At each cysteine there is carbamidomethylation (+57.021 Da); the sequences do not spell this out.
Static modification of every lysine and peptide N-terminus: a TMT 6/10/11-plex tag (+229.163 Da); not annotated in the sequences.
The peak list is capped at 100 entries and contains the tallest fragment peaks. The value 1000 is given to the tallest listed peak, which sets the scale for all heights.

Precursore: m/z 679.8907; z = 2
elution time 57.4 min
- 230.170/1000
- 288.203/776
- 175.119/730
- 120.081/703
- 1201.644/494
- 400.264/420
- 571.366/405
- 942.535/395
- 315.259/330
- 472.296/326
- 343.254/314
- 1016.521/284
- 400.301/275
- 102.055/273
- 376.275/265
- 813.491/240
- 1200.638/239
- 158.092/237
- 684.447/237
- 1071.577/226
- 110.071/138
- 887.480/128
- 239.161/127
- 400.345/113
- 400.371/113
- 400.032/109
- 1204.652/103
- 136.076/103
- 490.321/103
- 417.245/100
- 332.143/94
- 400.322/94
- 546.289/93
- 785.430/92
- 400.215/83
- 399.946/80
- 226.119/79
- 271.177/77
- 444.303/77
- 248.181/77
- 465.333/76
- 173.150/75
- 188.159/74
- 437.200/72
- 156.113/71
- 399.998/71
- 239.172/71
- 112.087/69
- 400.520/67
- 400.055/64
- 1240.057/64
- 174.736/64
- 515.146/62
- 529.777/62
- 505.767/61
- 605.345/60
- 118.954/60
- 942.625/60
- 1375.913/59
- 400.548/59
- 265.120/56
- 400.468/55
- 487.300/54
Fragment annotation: 175.119 [y1]; 288.203 [y2]; 417.245 [y3]; 546.289 [y4]; 887.480 [y7]; 1016.521 [y8]; 343.254 [b1]; 472.296 [b2]; 571.366 [b3]; 684.447 [b4]; 813.491 [b5]; 942.535 [b6]; 1071.577 [b7]; 158.092 [y1-17]; 271.177 [y2-17]; 400.215 [y3-17]; 315.259 [a1]; 444.303 [a2]; 102.055 [imm E]; 112.087 [imm R-17]; 230.170 [whole tag]
Putative peptide: IEVLEEELR
Reliability: 0.99
Mods: only the fixed ones
Intensity explained: 55%
Protein match: Desmoplakin (Dsp, F1LMV6)
Location: 1041-1049
Precursor neutral mass: 1357.767 Da

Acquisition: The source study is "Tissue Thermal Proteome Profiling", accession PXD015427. Species sampled: Rattus norvegicus. Enzyme: trypsin. Spectra from Q Exactive, fragmentation method HCD.